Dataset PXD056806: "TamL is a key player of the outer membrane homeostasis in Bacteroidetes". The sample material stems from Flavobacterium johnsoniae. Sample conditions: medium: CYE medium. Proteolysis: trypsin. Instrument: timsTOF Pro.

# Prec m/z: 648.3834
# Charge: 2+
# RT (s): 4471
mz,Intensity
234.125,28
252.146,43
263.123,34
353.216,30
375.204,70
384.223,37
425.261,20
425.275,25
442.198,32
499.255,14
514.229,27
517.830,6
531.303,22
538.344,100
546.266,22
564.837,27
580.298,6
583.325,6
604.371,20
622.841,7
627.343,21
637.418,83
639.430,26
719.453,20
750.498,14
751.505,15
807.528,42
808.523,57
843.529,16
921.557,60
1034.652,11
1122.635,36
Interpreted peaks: a2 (234.13); b3 (375.20); int. NGLV (384.22); y3 (425.26); y9(2+) (517.83); y4 (538.34); b5 (546.27); y5 (637.42); y6 (750.50); y7 (807.53); y8 (921.56); y9 (1034.65)
ID: NFLNGLVIHLR, probability 99%
Modifications: none
Formula: C60H98N18O14
Theoretical neutral mass: 1294.7510 Da
Mass error: +1.0 ppm
Matched intensity: 50%